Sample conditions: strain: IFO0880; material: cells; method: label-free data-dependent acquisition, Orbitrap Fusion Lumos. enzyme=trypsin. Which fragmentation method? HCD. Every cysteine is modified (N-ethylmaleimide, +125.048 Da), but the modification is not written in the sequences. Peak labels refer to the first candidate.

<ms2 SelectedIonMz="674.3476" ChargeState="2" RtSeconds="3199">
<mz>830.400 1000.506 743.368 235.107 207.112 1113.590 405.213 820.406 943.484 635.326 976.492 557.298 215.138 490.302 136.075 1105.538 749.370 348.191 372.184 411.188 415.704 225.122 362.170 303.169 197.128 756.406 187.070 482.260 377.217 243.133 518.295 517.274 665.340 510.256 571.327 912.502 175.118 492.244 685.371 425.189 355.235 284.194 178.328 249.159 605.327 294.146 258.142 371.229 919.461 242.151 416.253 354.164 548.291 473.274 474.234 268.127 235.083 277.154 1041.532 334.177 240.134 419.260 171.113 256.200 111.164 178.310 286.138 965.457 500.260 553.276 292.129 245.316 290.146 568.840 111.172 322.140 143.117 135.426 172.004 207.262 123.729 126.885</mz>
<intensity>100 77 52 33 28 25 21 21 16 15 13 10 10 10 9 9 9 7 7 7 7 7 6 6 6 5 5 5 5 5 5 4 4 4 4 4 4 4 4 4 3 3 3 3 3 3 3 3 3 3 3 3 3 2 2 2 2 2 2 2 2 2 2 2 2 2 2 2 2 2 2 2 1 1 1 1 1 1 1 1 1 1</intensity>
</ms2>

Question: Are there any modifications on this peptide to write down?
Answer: None to report.

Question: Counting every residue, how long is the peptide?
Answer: Number of residues: 12.

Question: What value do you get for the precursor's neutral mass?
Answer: The calculation (m/z − 1.00728) × 2 returns 1346.681 Da.

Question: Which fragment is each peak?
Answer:
mz,ion
175.118,y1
290.146,y2
517.274,y4
743.368,y6
372.184,y6^2
830.400,y7
415.704,y7^2
943.484,y8
1000.506,y9
1113.590,y10
557.298,y10^2
235.107,b2
348.191,b3
405.213,b4
518.295,b5
605.327,b6
492.244,y9-NH3^2
548.291,y10-H2O^2
1041.532,b10-NH3
207.112,a2
377.217,a4
490.302,a5
665.340,prec-H2O^2
143.117,LG-CO internal
171.113,LG internal
240.134,GIS-H2O internal
249.159,YL-CO internal
258.142,GIS internal
277.154,YL internal
284.194,LGI internal
334.177,YLG internal
371.229,LGIS internal
136.075,immonium Y

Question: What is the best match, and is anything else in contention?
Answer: AYLGISPEQVDR
Posterior probability: 99%

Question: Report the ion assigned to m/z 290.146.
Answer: m/z 290.146 is identified as y2, representing the last 2 residues (DR), charge 1+.